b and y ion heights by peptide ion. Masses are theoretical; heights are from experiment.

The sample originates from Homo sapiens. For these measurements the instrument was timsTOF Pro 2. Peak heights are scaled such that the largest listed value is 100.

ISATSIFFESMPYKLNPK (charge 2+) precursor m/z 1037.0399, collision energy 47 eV
358.208[18][y_3] 460.240[62][b_5] 599.388[66][y_5] 859.504[46][y_7] 990.544[100][y_8] 1077.576[75][y_9]
1206.619[46][y_10] 1353.687[16][y_11] 1500.755[18][y_12] 1613.840[52][y_13]

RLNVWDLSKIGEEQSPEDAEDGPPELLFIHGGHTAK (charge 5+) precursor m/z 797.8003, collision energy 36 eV
242.156[50][b_4 2+] 354.183[36][y_7 2+] 384.235[11][b_3] 410.725[50][y_8 2+] 483.304[68][b_4] 484.259[100][y_9 2+]
556.814[21][b_9 2+] 570.299[24][y_6] 597.343[57][y_11 2+] 613.356[35][b_10 2+] 661.864[60][y_12 2+] 669.383[26][b_5]
707.358[41][y_7] 710.391[22][y_13 2+] 758.917[50][y_14 2+] 770.910[23][b_13 2+] 784.410[47][b_6] 787.428[10][y_15 2+]
820.442[33][y_8] 834.939[47][b_14 2+] 844.941[27][y_16 2+] 878.455[70][b_15 2+] 897.494[28][b_7] 909.463[26][y_17 2+]
944.981[11][y_18 2+] 967.511[22][y_9] 984.526[57][b_8] 1002.495[44][y_19 2+] 1049.016[24][b_18 2+] 1067.016[50][y_20 2+]
1084.535[11][b_19 2+] 1112.621[11][b_9] 1115.542[27][y_21 2+] 1149.056[63][b_20 2+] 1159.058[30][y_22 2+] 1193.679[51][y_11]
1225.705[27][b_10] 1235.080[30][b_22 2+] 1573.849[10][y_15]

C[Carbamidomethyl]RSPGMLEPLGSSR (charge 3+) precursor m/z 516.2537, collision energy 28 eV
308.674[50][y_6 2+] 317.139[44][b_2] 345.147[26][b_6 2+] 349.183[8][y_3] 401.689[41][b_7 2+] 404.171[7][b_3]
406.204[42][y_4] 466.210[28][b_8 2+] 519.289[60][y_5] 558.245[44][b_5] 616.341[100][y_6] 689.286[42][b_6]
693.862[14][y_13 2+] 745.384[49][y_7] 802.370[15][b_7] 858.468[7][y_8] 931.412[26][b_8]

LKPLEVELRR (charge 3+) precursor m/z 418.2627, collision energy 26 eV
331.220[19][y_2] 336.711[42][y_5 2+] 401.233[55][y_6 2+] 444.304[19][y_3] 457.775[36][y_7 2+] 506.301[100][y_8 2+]
573.347[16][y_4] 801.458[41][y_6] 914.542[10][y_7]

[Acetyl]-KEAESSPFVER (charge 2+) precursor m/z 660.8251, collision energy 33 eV
550.298[45][y_4] 647.351[43][y_5] 734.383[78][y_6] 771.352[67][b_7] 821.415[100][y_7] 950.458[38][y_8]
1021.495[17][y_9] 1150.537[74][y_10]

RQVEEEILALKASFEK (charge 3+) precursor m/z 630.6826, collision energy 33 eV
276.155[36][y_2] 355.198[65][y_6 2+] 384.235[19][b_3] 386.185[63][b_6 2+] 411.740[19][y_7 2+] 423.224[53][y_3]
442.727[53][b_7 2+] 447.258[59][y_8 2+] 499.269[43][b_8 2+] 503.800[73][y_9 2+] 510.256[20][y_4] 513.278[34][b_4]
534.788[17][b_9 2+] 560.342[83][y_10 2+] 581.293[40][y_5] 642.321[36][b_5] 655.377[44][b_11 2+] 690.896[42][b_12 2+]
709.388[57][y_6] 734.412[8][b_13 2+] 771.363[50][b_6] 822.472[44][y_7] 884.447[24][b_7] 893.509[100][y_8]
997.531[18][b_8] 1006.593[8][y_9] 1068.568[36][b_9] 1181.652[16][b_10]

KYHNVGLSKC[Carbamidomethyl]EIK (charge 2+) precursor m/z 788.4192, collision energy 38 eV
260.197[43][y_2] 292.166[28][b_2] 389.239[62][y_3] 429.224[51][b_3] 549.270[29][y_4] 642.336[59][b_5]
699.357[37][b_6] 764.397[12][y_6] 812.441[63][b_7] 877.481[32][y_7] 899.473[45][b_8] 934.503[100][y_8]
1027.568[13][b_9] 1033.571[30][y_9] 1147.614[45][y_10] 1284.673[33][y_11] 1316.642[39][b_11] 1429.726[65][b_12]

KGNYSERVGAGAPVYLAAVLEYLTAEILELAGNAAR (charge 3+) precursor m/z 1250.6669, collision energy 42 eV
431.236[41][y_4] 488.258[22][y_5] 559.295[41][y_6] 672.379[26][y_7] 801.421[100][y_8] 1009.052[11][y_19 2+]
1062.533[11][b_10] 1073.568[12][b_21 2+] 1156.632[30][y_11] 1262.166[11][b_24 2+] 1328.717[49][y_13] 1441.801[27][y_14]
1539.811[37][b_29 2+] 1631.872[27][b_31 2+]